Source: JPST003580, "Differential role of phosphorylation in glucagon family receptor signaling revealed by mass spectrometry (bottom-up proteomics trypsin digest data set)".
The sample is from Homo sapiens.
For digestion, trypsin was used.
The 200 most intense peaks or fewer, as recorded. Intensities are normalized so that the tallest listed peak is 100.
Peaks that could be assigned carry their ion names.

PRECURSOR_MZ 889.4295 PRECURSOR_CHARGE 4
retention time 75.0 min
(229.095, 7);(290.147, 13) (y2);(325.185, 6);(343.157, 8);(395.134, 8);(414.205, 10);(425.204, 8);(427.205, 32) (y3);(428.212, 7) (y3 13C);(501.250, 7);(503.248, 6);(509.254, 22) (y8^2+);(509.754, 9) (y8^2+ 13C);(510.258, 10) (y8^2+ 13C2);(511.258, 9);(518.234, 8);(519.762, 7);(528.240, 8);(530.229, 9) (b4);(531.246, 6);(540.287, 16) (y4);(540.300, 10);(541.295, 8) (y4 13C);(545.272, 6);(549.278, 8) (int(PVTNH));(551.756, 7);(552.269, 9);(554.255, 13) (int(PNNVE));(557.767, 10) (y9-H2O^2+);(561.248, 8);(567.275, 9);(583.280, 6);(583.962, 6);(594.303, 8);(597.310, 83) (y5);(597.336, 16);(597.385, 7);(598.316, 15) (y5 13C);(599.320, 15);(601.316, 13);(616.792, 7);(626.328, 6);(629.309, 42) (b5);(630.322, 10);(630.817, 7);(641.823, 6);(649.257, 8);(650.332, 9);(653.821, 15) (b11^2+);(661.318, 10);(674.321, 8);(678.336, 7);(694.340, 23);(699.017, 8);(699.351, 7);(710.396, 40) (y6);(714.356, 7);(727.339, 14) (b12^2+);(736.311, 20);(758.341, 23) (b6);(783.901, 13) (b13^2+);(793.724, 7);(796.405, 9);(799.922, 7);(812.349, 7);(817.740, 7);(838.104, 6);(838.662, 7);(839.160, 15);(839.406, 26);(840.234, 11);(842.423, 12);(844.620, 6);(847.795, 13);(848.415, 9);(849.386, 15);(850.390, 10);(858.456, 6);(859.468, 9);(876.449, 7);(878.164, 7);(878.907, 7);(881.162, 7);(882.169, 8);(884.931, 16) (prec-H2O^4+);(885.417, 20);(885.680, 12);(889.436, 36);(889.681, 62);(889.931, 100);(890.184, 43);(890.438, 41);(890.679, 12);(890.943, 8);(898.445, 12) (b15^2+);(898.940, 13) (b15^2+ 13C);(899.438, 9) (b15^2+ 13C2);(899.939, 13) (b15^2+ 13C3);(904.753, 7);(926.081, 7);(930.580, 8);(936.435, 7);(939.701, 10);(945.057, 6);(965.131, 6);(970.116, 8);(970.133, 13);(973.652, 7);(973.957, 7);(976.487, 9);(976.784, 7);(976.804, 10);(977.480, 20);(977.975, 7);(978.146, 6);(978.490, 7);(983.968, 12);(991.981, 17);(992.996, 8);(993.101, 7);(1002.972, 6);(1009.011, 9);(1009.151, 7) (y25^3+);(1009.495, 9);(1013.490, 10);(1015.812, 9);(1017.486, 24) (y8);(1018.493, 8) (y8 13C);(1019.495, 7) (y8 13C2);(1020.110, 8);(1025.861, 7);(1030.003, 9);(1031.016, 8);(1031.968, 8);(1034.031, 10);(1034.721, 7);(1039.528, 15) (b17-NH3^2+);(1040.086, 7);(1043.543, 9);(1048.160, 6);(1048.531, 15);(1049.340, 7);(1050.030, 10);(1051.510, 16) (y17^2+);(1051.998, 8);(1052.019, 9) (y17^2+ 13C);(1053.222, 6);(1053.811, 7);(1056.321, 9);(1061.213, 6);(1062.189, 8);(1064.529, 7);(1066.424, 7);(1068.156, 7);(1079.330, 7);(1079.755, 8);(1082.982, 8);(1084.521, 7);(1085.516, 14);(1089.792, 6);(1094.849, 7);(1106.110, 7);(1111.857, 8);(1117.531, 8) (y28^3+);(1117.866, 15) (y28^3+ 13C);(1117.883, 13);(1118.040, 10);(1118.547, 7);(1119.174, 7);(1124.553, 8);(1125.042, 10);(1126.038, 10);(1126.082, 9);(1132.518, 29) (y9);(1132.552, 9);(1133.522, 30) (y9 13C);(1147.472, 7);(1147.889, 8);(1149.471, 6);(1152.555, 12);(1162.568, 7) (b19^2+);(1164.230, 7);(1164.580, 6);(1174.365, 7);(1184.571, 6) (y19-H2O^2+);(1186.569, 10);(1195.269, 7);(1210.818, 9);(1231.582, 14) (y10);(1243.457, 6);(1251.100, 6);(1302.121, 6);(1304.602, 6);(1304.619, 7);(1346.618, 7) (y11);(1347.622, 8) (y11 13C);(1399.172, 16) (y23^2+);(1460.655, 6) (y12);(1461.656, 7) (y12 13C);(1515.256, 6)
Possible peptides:
1. [Carbamidomethyl]-FPNNVEPVTNHFITQWLNDVDC[Carbamidomethyl]FLGLHDR 85%
2. other 15%
Mods: carbamidomethylation on the N-terminus and carbamidomethylation on C22
Elemental formula: C160H232N44O47S
Monoisotopic mass: 3553.6837 Da
Share of listed intensity explained: 31%
Cleavages seen: 18 of 28
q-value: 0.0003
Source protein: Importin-7 (IPO7, O95373)
Location: 806-834
Species: Homo sapiens
Observed mass: 3553.689 Da